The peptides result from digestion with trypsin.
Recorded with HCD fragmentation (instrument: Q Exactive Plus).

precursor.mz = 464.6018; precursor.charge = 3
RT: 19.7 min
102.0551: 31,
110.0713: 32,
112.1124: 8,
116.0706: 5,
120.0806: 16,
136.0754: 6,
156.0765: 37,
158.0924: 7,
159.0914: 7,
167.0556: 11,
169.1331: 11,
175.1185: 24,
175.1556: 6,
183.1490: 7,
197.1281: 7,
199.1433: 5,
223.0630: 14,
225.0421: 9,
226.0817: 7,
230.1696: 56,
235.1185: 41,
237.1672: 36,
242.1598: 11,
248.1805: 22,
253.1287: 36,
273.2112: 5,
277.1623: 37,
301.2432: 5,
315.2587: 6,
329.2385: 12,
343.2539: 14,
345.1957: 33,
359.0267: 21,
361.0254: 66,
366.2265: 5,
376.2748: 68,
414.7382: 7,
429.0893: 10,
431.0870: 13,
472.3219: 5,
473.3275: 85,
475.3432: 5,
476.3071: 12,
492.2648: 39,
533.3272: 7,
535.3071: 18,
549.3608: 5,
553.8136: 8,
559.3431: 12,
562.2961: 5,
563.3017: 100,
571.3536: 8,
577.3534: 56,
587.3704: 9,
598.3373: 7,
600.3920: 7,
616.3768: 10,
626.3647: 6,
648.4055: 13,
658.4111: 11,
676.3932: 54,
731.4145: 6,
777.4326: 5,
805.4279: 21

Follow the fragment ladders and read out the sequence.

The uncharged mass of the precursor at m/z 464.6018 (3+) is 1390.784 Da.

Start at 19.018 (water plus a proton) and follow the y series from the C-terminus:
y1 376.2748: +357.2570 = K(+229.16)
y2 473.3275: +97.0527 = P
y3 587.3704: +114.0429 = N
From the last y ion to the intact peptide (MH+): 804.42 = an unread stretch

b ions: N-terminus first, starting mass one proton (1.007):
b1 345.1957: +344.1884 = D with the terminal +229.16
b2 492.2648: +147.0691 = F
b3 563.3017: +71.0369 = A
b5 805.4279: +242.1262 = a gap, perhaps E + L/I
MH+ minus water minus the last b ion: 568.35 = an unread stretch

What the steps support is (tmt)-DFA{242.1262}NPK(tmt); they leave the rest open.

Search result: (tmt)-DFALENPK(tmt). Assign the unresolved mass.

The gap of 242.1262 is LE, calculated 242.127.
Calculated mass 1390.786 Da; observed 1390.784 Da.

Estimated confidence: confident, 99%
Peak annotations: 563.3017 [b(3)]; 473.3275 [y(2)]; 376.2748 [y(1)]; 230.1696 [whole tag]; 492.2648 [b(2)]; 237.1672 [y(2)^2]; 345.1957 [b(1)]; 102.0551 [imm E]; 805.4279 [b(5)]; 535.3071 [a(3)]; 120.0806 [imm F]; 587.3704 [y(3)]; 777.4326 [a(5)]